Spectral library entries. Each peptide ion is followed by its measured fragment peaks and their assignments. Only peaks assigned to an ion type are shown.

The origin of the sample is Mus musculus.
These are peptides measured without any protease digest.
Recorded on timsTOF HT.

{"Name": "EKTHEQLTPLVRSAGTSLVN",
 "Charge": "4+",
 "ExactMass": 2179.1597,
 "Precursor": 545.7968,
 "masses": [377.1861, 433.7233, 475.2377, 478.2370, 484.2436, 496.2581, 532.7691, 824.4429, 865.9631, 874.9673, 875.4667, 904.4802, 909.4796, 918.4836, 966.0206, 975.0291],
 "heights": [143, 109, 97, 91, 642, 222, 124, 138, 309, 136, 192, 155, 706, 1000, 176, 367],
 "ann": ["b6^2", "b7^2", "b8-H2O^2", "b4-H2O", "b8^2", "b4", "b9^2", "b15^2", "b16-H2O^2", "b16^2", "b16^2 M+1", "y9", "b17-H2O^2", "b17^2", "b18-H2O^2", "b18^2"]}
How sure: 99%

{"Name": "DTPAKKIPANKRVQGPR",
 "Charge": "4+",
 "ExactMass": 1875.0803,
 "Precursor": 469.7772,
 "masses": [297.1914, 328.2324, 369.2126, 374.8876, 412.2508, 415.7609, 416.0107, 425.2906, 465.2791, 477.7829, 497.9793, 513.3037, 518.7864, 521.6597, 538.3715, 553.3160, 554.0090, 554.3452, 556.3195, 561.8289, 618.3704, 623.3530, 641.3560, 673.9116, 682.4193, 736.4365, 746.4670, 754.4474, 781.9855, 782.4931],
 "heights": [25, 27, 33, 197, 33, 267, 307, 23, 82, 172, 115, 232, 26, 159, 85, 87, 292, 389, 30, 1000, 268, 26, 19, 20, 322, 38, 83, 25, 62, 71],
 "ann": ["int(PAK)", "int(AKK)", "b7-NH3^2", "y10^3", "y7-NH3^2", "y15^4", "y15^4 M+1", "int(PAKK)", "precursor-H2O^4", "y8^2", "y13^3", "y9^2", "b10^2", "y14^3", "int(PAKKI)", "y10-NH3^2", "y15^3", "y15^3 M+1", "y5", "y10^2", "y11^2", "b6-H2O", "b6", "y12-NH3^2", "y12^2", "b7-H2O", "y13^2", "b7", "y14^2", "y14^2 M+1"]}
How sure: 99%